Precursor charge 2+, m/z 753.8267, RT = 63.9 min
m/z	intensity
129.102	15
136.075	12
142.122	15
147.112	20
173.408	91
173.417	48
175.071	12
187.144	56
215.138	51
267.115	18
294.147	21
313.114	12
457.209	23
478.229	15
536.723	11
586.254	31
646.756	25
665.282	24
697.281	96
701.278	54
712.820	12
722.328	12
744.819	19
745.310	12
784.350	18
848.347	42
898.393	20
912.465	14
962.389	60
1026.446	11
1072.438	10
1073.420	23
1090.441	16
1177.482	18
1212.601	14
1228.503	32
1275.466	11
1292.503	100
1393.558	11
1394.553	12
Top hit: LTN[+0.9840]SQNFDEYM[+15.9949]K (0.99)
Mods: deamidation on N3 and oxidation on M11 | Monoisotopic mass: 1505.6344 Da | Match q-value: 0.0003 | Source protein: Fatty acid-binding protein, brain (FABP7, O15540) | Location: 11-22 | Neutral mass: 1505.639 Da | Residues the ladder does not order: none
Identified fragments: y1 147.112, y2 294.147, y3 457.209, y4 586.254, y5 701.278, y6 848.347, y7 962.389, y8 1090.441, y9 1177.482, y10 1292.503, y10++ 646.756, y11 1393.558, y11++ 697.281, b2 215.138, y1-H2O 129.102, y6-CH4SO 784.350, y7-CH4SO 898.393, y8-CH4SO 1026.446, y8-H2O 1072.438, y8-NH3 1073.420, y8-H2O++ 536.723, y10-CH4SO 1228.503, y11-CH4SO++ 665.282, a2 187.144, precursor-H2O++ 744.819, precursor-NH3++ 745.310, Imm-Y 136.075, y11 M+1 1394.553

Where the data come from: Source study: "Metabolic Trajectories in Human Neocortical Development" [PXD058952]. The sample comes from Homo sapiens. Enzyme used for proteolysis: trypsin. Spectra were acquired by HCD fragmentation; the instrument was Orbitrap Fusion.